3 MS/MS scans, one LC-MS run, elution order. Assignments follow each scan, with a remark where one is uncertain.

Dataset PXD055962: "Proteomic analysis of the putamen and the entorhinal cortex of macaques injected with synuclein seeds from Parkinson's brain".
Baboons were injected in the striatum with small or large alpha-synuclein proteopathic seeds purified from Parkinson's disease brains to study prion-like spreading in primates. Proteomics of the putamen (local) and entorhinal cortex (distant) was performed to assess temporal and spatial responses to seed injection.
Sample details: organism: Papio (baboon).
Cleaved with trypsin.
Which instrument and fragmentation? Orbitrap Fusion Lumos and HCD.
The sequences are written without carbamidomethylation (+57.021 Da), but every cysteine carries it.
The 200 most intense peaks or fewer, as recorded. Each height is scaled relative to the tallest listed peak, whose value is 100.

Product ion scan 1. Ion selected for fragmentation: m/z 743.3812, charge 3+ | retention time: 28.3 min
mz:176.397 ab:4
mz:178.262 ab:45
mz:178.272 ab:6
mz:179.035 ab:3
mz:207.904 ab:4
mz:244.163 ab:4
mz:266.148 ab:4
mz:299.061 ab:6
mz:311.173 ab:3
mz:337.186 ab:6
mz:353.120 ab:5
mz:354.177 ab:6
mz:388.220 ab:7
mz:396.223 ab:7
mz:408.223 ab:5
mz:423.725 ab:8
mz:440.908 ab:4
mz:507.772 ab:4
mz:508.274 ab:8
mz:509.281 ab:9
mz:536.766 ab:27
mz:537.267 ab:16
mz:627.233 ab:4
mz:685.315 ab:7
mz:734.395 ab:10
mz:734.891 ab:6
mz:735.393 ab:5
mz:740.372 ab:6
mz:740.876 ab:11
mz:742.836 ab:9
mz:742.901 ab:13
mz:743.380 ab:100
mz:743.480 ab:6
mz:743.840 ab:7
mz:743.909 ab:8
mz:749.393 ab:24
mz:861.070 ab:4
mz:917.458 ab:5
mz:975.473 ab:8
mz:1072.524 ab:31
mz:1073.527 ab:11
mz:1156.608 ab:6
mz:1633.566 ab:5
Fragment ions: 388.220 -> y4 | 975.473 -> y10 | 1072.524 -> y11 | 536.766 -> y11^2 | 740.372 -> y16^2 | 396.223 -> b4 | 749.393 -> b7 | 1156.608 -> b12 | 743.380 -> precursor^3 | 266.148 -> int(PPA) | 311.173 -> int(PAAA) | 337.186 -> int(PPAA) | 354.177 -> int(QPQ) | 408.223 -> int(PPAAA) | 537.267 -> y11^2 13C | 1073.527 -> y11 13C
First choice: APVQPQQPPAAAPGGTDEKPSGK
Assignment confidence: 0.60
Close rivals: none close
Measured neutral mass: 2227.122 Da

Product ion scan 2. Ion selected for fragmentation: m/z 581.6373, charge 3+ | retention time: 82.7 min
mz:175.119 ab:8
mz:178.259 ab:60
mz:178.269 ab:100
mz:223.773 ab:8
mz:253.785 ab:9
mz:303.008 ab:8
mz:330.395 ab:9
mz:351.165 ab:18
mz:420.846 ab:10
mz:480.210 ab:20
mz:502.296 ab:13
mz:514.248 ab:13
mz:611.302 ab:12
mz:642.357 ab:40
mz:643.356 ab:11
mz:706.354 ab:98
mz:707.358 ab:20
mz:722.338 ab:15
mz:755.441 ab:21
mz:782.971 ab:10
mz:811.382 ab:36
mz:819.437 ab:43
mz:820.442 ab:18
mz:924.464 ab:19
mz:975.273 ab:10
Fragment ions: 175.119 -> y1 | 502.296 -> y4 | 706.354 -> y6 | 819.437 -> y7 | 611.302 -> b6 | 811.382 -> b8 | 924.464 -> b9 | 642.357 -> y6-64 | 755.441 -> y7-64 | 351.165 -> b4-18 | 480.210 -> b5-18 | 722.338 -> b7-18 | 643.356 -> y6-64 13C | 707.358 -> y6 13C | 820.442 -> y7 13C
First choice: EPAAEIEALLGM[Oxidation]DLVR
Assignment confidence: 0.90
Close rivals: none close
Measured neutral mass: 1741.890 Da

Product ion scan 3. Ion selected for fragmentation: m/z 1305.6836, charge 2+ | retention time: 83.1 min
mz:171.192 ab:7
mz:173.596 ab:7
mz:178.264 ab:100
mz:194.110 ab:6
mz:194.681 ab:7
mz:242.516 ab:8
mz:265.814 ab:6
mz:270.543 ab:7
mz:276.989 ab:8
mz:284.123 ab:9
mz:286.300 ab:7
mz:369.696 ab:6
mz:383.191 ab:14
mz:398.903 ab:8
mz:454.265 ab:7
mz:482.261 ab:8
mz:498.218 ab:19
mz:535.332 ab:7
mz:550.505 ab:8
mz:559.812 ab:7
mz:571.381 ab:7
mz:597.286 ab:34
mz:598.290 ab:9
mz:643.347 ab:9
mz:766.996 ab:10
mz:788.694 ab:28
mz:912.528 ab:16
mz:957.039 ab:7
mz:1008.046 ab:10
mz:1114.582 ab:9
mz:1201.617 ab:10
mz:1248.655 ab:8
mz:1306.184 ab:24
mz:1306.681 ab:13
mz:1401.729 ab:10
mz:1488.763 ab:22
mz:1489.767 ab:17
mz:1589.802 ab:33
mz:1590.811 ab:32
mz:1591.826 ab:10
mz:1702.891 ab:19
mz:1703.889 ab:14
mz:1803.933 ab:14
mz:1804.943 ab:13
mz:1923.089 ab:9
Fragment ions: 643.347 -> y6 | 912.528 -> y9 | 1114.582 -> y11 | 1201.617 -> y12 | 1401.729 -> y14 | 1488.763 -> y15 | 1589.802 -> y16 | 1702.891 -> y17 | 1803.933 -> y18 | 383.191 -> b4 | 482.261 -> b5 | 597.286 -> b6 | 454.265 -> a5 | 284.123 -> int(PAD) | 498.218 -> int(PADVD) | 598.290 -> b6 13C | 1489.767 -> y15 13C | 1590.811 -> y16 13C | 1591.826 -> y16 13C2 | 1703.889 -> y17 13C | 1804.943 -> y18 13C
First choice: VPADVDPLTITSSLSSDGVLTVNGPR
Assignment confidence: 0.90
Close rivals: none close
Measured neutral mass: 2609.353 Da